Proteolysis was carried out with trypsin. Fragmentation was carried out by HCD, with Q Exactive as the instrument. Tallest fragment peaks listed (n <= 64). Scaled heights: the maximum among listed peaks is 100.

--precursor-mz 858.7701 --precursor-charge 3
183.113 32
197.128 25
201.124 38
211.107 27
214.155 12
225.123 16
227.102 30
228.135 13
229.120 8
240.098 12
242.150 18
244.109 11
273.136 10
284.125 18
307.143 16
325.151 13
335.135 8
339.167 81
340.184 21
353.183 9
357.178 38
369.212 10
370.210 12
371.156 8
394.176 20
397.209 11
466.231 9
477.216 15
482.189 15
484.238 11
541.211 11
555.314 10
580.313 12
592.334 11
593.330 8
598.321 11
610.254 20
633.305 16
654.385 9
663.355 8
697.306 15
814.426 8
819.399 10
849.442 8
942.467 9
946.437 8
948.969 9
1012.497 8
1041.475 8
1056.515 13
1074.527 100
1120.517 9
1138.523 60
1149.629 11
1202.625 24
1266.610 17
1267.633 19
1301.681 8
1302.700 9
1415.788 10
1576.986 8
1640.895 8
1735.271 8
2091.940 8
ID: EVQLQQSGPELVKPGASVK[+58.0055]M[+15.9949]SC[+57.0215]K
Match probability: 35%
Measured neutral mass: 2573.288 Da
Peak labels: 307.143 y(2); 394.176 y(3); 541.211 y(4); 1041.475 y(9); 1138.523 y(10); 1266.610 y(11); 229.120 b(2); 357.178 b(3); 598.321 b(5); 477.216 y(4)-CH4SO; 1074.527 y(10)-CH4SO; 1120.517 y(10)-H2O; 1202.625 y(11)-CH4SO; 211.107 b(2)-H2O; 339.167 b(3)-H2O; 580.313 b(5)-H2O; 201.124 a(2); 284.125 GPE internal; 370.210 QLQ internal; 371.156 SGPE internal; 397.209 GPEL internal